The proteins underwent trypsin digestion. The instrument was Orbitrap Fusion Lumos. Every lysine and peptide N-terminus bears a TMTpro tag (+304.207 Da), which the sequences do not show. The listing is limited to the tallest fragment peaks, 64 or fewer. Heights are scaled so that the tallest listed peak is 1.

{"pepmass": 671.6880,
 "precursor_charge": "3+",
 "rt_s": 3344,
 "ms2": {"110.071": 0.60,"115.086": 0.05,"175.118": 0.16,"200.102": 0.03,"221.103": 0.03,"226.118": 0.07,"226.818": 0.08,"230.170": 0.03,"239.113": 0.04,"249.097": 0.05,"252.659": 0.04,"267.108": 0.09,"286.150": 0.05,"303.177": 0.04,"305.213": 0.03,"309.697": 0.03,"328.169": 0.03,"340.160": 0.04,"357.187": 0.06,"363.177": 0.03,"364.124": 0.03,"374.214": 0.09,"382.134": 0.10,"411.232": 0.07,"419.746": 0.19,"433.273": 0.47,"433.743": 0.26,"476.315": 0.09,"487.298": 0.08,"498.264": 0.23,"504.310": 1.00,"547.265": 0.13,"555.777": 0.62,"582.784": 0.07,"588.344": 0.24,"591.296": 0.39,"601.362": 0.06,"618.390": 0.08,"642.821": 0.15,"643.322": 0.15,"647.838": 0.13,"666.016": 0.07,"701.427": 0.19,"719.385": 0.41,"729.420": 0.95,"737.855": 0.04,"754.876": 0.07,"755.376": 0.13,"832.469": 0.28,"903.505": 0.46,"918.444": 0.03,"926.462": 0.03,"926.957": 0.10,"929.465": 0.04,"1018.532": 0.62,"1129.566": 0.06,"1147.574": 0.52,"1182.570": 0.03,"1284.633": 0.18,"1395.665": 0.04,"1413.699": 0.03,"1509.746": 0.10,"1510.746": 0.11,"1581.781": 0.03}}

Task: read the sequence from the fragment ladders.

The precursor's neutral mass is 2012.042 Da, given m/z 671.6880 and charge 3+.

y series (read from the C-terminus; start 19.018, water plus a proton):
y1 175.118: +156.100 = R
y2 303.177: +128.059 = Q
y3 374.214: +71.037 = A
y4 487.298: +113.084 = L/I
y5 588.344: +101.046 = T
y6 719.385: +131.041 = M
y7 832.469: +113.084 = L/I
y8 903.505: +71.036 = A
y9 1018.532: +115.027 = D
y10 1147.574: +129.042 = E
y11 1284.633: +137.059 = H
y13 1509.746: +225.113 = possibly P + Q
Delta mass, final y ion to intact peptide (MH+): 503.30 = possibly A + Q, after taking off the terminal +304.21

We read the b series from the N-terminus, starting from a proton (1.007):
b1 433.273: +432.266 = Q with the terminal +304.21
b2 504.310: +71.037 = A
b3 601.362: +97.052 = P
b4 729.420: +128.058 = Q

Matched peptide: QAPQHEDALMTLAQR. Calculated mass: 2012.043 Da. The ladders do not distinguish L from I.

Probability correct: 99%
Matched peaks:
imm H: 110.07
y(1): 175.12
internal AQ: 200.10
internal PQ: 226.12
internal HE-CO: 239.11
internal HE-H2O: 249.10
internal HE: 267.11
y(2)-NH3: 286.15
y(2): 303.18
whole tag: 305.21
y(3)-NH3: 357.19
internal PQH: 363.18
internal HED-H2O: 364.12
y(3): 374.21
internal HED: 382.13
b(1): 433.27
b(5)++: 433.74
a(2): 476.32
y(4): 487.30
b(6)++: 498.26
b(2): 504.31
b(7)-NH3++: 547.27
b(7)++: 555.78
b(8)-NH3++: 582.78
y(5): 588.34
b(8)++: 591.30
b(3): 601.36
y(11)++: 642.82
y(11)++ isotope: 643.32
b(9)++: 647.84
parent-NH3+++: 666.02
a(4): 701.43
y(6): 719.39
b(4): 729.42
b(11)-H2O++: 754.88
y(13)++: 755.38
y(7): 832.47
y(8): 903.51
y(9): 1018.53
y(10)-H2O: 1129.57
y(10): 1147.57
y(11): 1284.63
y(12)-NH3: 1395.67
y(13): 1509.75
y(13) isotope: 1510.75